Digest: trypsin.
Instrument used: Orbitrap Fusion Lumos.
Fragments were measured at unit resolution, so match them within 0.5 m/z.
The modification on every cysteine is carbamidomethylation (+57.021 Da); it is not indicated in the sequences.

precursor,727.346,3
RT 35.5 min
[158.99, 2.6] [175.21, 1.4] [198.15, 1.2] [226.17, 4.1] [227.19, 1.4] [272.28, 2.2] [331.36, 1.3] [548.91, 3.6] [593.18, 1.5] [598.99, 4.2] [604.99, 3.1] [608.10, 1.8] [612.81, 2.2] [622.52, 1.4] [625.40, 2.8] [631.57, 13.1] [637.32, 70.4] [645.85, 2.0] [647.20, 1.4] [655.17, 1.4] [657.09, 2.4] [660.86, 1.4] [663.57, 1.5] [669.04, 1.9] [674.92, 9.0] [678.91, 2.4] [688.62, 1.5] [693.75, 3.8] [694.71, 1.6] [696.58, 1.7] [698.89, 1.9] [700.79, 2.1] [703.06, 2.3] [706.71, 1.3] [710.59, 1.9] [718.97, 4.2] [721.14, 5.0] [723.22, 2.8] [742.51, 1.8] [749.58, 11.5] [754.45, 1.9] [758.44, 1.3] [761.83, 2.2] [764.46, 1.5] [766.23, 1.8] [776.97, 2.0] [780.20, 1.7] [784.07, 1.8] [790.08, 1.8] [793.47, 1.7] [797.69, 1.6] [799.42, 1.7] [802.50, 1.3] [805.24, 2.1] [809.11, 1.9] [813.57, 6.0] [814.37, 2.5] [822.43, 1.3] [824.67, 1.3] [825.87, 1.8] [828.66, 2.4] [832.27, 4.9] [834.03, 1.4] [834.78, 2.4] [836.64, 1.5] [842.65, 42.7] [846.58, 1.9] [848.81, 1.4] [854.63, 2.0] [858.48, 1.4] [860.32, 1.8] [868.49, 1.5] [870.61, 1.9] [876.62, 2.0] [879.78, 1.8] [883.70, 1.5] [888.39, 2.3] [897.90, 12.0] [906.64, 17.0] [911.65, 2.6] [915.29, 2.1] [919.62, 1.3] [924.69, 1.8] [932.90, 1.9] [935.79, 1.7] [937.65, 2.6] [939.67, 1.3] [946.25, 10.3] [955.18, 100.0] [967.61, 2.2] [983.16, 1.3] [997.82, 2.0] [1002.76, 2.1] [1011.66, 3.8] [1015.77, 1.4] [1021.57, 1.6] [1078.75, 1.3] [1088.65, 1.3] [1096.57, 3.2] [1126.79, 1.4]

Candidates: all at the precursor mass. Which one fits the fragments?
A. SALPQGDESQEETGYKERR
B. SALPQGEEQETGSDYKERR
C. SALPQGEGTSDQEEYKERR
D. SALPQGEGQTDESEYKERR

Answer: D, SALPQGEGQTDESEYKERR. Matching b and y ions: 10 for A, 10 for B, 11 for C and 16 for D.

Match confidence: near certain
Peak assignments:
955.18: y16(2+)
637.32: y16(3+)
842.65: y14(2+)
906.64: y15(2+)
897.90: y15-NH3(2+) or y15-H2O(2+)
749.58: y12(2+)
946.25: y16-H2O(2+) or y16-NH3(2+)
674.92: y17(3+)
1011.66: y17(2+)
548.91: y8(2+)
1096.57: y8
158.99: b2
657.09: y10(2+)
967.61: y7
272.28: b3